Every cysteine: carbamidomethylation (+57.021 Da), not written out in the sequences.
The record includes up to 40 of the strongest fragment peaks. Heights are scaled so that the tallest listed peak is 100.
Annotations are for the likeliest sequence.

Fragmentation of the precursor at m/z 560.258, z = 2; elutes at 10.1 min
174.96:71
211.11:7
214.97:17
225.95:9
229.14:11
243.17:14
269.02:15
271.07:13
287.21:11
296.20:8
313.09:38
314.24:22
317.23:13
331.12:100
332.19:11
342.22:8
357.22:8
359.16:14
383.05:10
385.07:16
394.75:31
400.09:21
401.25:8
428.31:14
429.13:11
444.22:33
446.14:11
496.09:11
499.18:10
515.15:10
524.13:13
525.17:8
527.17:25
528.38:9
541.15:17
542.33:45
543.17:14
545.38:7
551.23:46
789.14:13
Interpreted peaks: 174.96 y1 +R, 331.12 y2 +R, 394.75 y6²⁺, 545.38 b5, 789.14 b7 +ED, 313.09 y2-H2O, 527.17 b5-H2O, 446.14 y3 or b4, 551.23 precursor-H2O²⁺
Putative peptide: ESDNVEDRR, probability 99%
Chemical formula: C42H70N16O20 | Calculated mass: 1118.4952 Da | Backbone bonds with an ion: 4 of 8 | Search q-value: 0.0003 | Taxon: Escherichia coli | Observed mass: 1118.501 Da

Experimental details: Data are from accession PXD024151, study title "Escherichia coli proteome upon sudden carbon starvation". Species of origin: Escherichia coli. Cells lysed in urea/SDS with bead beating, reduced, alkylated, S-trap trypsin digestion, C18 desalting; nano reversed-phase C18 LC, 150 min gradient, LTQ Orbitrap Elite data-dependent top-20 CID. Recorded for this sample: material: cells. Proteins were cut into peptides with trypsin. Which instrument and fragmentation? LTQ Orbitrap Elite and CID. Fragment m/z values are accurate only to about 0.5.